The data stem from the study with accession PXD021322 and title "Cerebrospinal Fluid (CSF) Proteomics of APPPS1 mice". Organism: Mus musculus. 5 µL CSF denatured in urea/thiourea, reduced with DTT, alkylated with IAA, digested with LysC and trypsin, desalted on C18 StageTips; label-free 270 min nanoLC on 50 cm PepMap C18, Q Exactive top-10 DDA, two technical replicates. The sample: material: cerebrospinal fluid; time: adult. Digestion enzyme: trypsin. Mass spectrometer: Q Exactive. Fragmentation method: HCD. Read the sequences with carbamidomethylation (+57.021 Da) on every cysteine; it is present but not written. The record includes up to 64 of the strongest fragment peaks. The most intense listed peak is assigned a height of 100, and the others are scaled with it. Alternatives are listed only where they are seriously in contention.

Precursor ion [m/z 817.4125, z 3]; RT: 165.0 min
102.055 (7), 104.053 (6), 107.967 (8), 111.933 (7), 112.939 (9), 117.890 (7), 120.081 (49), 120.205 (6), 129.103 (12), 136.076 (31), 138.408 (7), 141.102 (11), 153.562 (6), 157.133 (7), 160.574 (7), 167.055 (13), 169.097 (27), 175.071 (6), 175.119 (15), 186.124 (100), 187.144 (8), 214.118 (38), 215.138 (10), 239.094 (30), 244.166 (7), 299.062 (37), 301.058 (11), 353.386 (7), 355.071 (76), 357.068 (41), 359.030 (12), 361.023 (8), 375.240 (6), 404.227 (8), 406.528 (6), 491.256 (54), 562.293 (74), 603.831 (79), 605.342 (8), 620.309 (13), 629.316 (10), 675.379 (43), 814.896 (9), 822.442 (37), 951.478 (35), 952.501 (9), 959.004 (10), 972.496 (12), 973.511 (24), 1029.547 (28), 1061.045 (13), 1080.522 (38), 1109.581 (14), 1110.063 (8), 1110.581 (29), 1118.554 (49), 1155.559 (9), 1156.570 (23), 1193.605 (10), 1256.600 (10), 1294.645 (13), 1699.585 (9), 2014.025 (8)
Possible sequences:
* NVDTNQDRLVTLEEFLASTQR selected as M+1 (prob. 80%)
* N[Deamidated]VDTNQDRLVTLEEFLASTQR (prob. 5%)
The extra dalton could be deamidation or an isotope peak.
Source protein: Nucleobindin-1 (Nucb1, Q02819)
Position in protein: 302-322
Protein's organism: Mus musculus
Assigned peaks for the first candidate:
- 102.06: immonium E
- 120.08: immonium F
- 175.12: y1
- 186.12: a2
- 187.14: int. TL-CO
- 214.12: b2
- 215.14: int. TL
- 404.23: y3
- 491.26: y4
- 562.29: y5
- 620.31: b11-NH3(2+)
- 675.38: y6
- 822.44: y7
- 951.48: y8
- 1061.05: y18(2+)
- 1080.52: y9
- 1109.58: y19-H2O(2+)
- 1110.06: y19-NH3(2+)
- 1118.55: y19(2+)
- 1155.56: b10
- 1156.57: b10+i
- 1193.61: y10
- 1256.60: b11
- 1294.65: y11